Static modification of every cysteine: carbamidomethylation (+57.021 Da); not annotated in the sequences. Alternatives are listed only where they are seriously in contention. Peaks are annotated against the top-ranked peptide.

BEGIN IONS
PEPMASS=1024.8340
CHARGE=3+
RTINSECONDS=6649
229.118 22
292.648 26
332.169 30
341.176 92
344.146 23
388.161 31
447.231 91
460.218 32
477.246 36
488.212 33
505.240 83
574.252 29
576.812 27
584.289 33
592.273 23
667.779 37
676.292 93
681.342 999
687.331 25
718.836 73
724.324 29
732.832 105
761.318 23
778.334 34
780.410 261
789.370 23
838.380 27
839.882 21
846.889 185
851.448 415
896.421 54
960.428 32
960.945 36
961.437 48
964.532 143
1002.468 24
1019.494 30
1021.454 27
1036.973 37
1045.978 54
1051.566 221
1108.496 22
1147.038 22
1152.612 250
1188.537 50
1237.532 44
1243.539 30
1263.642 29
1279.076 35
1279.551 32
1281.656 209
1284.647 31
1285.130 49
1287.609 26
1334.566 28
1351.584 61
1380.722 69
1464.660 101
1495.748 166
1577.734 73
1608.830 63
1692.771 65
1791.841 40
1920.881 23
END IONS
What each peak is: 229.118 [int ID], 292.648 [y6++], 332.169 [y7-H2O++], 341.176 [y7++], 344.146 [int DVE], 388.161 [b4-H2O], 447.231 [y5], 477.246 [a5], 488.212 [b5-NH3], 505.240 [b5], 576.812 [y12++], 584.289 [y6], 592.273 [b6], 667.779 [b13-NH3++], 676.292 [b13++], 681.342 [y7], 724.324 [b14-NH3++], 732.832 [b14++], 778.334 [b8], 780.410 [y8], 789.370 [b15++], 838.380 [b16-NH3++], 846.889 [b16++], 851.448 [y9], 896.421 [b17++], 960.945 [b18++], 964.532 [y10], 1002.468 [b19-H2O++], 1021.454 [b10], 1045.978 [b20-H2O++], 1051.566 [y11], 1108.496 [b11], 1147.038 [b22++], 1152.612 [y12], 1237.532 [b12], 1263.642 [y13-H2O], 1281.656 [y13], 1351.584 [b13], 1380.722 [y14], 1464.660 [b14], 1495.748 [y15], 1577.734 [b15], 1608.830 [y16], 1692.771 [b16], 1791.841 [b17], 1920.881 [b18]
Assignment: FGSNVSGEKDSENIIDVETSLAVPHGGGTR (99%)
Modifications: none | Molecular formula: C129H206N38O49 | Theoretical neutral mass: 3071.4796 Da | Precursor mass error: +0.2 ppm | Bond coverage: 19 of 29 | Neutral mass: 3071.480 Da

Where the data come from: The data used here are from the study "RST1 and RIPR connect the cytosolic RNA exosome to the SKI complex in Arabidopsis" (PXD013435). Taxon: Arabidopsis thaliana. The sample: strain: Col-0; material: flower buds. The protein sample was treated with trypsin for digestion. Data were collected on Q Exactive.